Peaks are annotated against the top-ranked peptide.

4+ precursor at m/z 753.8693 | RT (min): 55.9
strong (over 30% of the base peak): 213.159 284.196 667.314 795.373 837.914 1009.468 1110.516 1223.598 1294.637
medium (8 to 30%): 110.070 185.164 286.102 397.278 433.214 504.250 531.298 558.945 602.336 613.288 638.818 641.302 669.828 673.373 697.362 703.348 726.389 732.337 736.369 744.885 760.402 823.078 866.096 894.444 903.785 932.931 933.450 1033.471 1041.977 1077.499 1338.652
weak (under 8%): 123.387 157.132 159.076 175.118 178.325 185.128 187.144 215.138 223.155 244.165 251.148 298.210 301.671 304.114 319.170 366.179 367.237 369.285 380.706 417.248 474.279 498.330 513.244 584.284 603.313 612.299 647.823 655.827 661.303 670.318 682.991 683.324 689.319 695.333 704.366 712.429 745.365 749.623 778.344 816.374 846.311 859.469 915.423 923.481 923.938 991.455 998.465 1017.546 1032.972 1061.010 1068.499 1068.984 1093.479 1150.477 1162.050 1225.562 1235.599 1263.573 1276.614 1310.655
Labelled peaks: y5 474.279 | y6 531.298 | y7 602.336 | y7 2+ 301.671 | y8 673.373 | y9 760.402 | y9 2+ 380.706 | y10 859.469 | y12 1017.546 | y14 1235.599 | y19 2+ 837.914 | y19 3+ 558.945 | y20 2+ 894.444 | y26 3+ 823.078 | y27 3+ 866.096 | y28 3+ 903.785 | b3 304.114 | b9 991.455 | b11 1225.562 | b11 2+ 613.288 | b12 1338.652 | b12 2+ 669.828 | b18 2+ 932.931 | b19 2+ 998.465 | b20 2+ 1041.977 | b21 2+ 1077.499 | y16-H2O 2+ 703.348 | b3-H2O 286.102 | b12-NH3 2+ 661.303 | b18-H2O 2+ 923.938 | b20-H2O 2+ 1032.972 | b20-NH3 2+ 1033.471 | b21-H2O 2+ 1068.499 | b21-NH3 2+ 1068.984 | b23-NH3 2+ 1162.050 | a12 1310.655 | p-NH3 4+ 749.623 | Imm-H 110.070
Hits:
1) DSTLESMARPHLPGPSTSMSAVSAAGGGGRK [very high]
Matched intensity: 35%
Order taken from the database: D1-T3, S6-R9, P10-H11, P13-T17, G27-K31
Probable second peptide in the scan: VLALTDVQYANSGR/2 at m/z 753.90, with y1 175.118 | b2 213.159 | b3 284.196 | y3 319.170 | b4 397.278 | y4 433.214 | b5 498.330 | y5 504.250 | y6 667.314 | y7 795.373 | y9 1009.468 | y10 1110.516 | y11 1223.598 | y12 1294.637

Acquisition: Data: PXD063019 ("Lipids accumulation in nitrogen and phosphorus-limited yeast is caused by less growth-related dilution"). Species in the dataset: Yarrowia lipolytica and Rhodotorula toruloides. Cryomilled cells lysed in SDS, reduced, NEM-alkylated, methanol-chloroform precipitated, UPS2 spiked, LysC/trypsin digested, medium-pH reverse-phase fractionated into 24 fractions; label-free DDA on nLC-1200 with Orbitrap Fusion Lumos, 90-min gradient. The sample: strain: IFO0880; material: cells; method: label-free data-dependent acquisition, Orbitrap Fusion Lumos. Protease: trypsin. Frag. method: HCD.